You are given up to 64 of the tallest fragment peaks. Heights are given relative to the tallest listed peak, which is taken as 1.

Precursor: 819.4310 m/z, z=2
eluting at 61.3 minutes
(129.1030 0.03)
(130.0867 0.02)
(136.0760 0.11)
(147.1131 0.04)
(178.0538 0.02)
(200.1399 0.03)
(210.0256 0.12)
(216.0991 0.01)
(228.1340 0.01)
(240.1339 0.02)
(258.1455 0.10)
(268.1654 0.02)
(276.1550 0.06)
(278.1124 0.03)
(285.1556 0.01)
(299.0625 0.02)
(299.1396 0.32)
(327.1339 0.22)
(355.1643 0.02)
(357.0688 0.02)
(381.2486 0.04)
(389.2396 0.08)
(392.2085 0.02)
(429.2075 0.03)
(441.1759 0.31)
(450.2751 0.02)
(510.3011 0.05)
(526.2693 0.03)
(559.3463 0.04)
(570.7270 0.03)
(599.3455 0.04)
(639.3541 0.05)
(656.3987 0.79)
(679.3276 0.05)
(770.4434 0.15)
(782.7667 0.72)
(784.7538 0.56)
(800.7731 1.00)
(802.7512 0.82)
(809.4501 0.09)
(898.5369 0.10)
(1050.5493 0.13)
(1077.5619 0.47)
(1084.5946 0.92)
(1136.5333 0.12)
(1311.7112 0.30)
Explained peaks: 147.11 [y1], 276.16 [y2], 389.24 [y3], 559.35 [y5], 656.40 [y6], 770.44 [y7], 898.54 [y8], 1084.59 [y10], 599.35 [y11++], 1311.71 [y12], 327.13 [b2], 441.18 [b3], 1136.53 [b10], 129.10 [y1-H2O], 130.09 [y1-NH3], 258.15 [y2-H2O], 299.14 [a2], 200.14 [int(NL-CO)], 228.13 [int(NL)], 268.17 [int(PGL)], 278.11 [int(YN)], 285.16 [int(NLG)], 381.25 [int(PGLI)], 429.21 [int(GEKN)], 136.08 [imm Y]
Possible sequences:
* YYNLGEKNPGLIEK - 99%
Chemical formula: C75H116N18O23; Theoretical neutral mass: 1636.8461 Da; Error: +0.8 ppm; Share of listed intensity explained: 48%; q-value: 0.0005; Organism: Chlamydomonas reinhardtii; Order not shown by the fragments: G5-E6

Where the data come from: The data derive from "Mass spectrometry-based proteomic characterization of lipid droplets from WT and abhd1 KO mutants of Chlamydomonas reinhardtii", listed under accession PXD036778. Sampled organism(s): Chlamydomonas reinhardtii. Cleavage enzyme: trypsin. MS instrument: Q Exactive HF.